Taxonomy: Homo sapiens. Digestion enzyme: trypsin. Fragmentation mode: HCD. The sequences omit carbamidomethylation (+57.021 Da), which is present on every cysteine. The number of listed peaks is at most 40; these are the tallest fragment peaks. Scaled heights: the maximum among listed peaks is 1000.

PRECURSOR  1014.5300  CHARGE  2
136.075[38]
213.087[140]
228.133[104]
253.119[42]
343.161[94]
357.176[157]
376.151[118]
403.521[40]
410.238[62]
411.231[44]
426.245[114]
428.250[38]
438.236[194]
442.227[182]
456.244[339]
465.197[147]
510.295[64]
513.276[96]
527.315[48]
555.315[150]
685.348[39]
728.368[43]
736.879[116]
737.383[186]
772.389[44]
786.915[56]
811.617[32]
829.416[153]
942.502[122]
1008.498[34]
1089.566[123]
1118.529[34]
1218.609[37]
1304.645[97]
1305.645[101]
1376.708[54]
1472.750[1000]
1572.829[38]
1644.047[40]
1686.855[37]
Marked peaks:
ion	m/z
b3	228.133
int(TSPG)	343.161
int(GALD)	357.176
y4	426.245
a5	428.250
b5-H2O	438.236
b5	456.244
y5	513.276
a6	527.315
b6	555.315
y15-NH3^2	728.368
y15^2	736.879
y15^2 M+1	737.383
y8	772.389
y9	829.416
y10	942.502
y11	1089.566
y13	1304.645
y13 M+1	1305.645
y15	1472.750
y17	1686.855
Best match: VGALDVPASQFLGSATSPGPR via the M+1 peak
Match confidence: probable
Monoisotopic mass: 2026.0484 Da | Bond coverage: 11 of 20 | Observed mass: 2027.045 Da (M+1 peak) | Order taken from the database: V1-A3, P7-A8, S9-Q10, S14-T16, P18-R21